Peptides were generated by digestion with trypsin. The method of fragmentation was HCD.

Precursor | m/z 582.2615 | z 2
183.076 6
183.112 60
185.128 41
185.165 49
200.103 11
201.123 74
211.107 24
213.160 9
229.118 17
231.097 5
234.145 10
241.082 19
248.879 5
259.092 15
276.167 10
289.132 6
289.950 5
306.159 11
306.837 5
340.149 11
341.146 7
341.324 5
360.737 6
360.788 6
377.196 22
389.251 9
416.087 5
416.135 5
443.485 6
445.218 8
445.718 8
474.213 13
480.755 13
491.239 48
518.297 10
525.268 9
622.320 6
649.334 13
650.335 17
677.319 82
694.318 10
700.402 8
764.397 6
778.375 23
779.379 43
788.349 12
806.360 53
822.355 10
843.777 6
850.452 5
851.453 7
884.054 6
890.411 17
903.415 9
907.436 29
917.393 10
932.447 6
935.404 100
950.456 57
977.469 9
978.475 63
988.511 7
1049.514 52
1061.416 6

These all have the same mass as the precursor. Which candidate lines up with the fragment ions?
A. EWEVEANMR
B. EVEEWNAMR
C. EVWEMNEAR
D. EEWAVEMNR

B fits best. The number of matched b and y ions is 2 for A, 7 for B, 2 for C and 1 for D.

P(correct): 0.99
Assignments: a2 (201.123), b2-H2O (211.107), b2 (229.118), y2-NH3 (289.132), y2 (306.159), b3-H2O (340.149), y3 (377.196), y4-NH3 (474.213), y4 (491.239), y5 (677.319), y6-H2O (788.349), y6 (806.360), y7-H2O (917.393), y7 (935.404)
Further peaks fit a co-eluting peptide: IAAQEMELTR, 2+, precursor 581.30. Ions: b2 (185.128), y2 (276.167), y3 (389.251), y5 (649.334), y6 (778.375), y8 (977.469)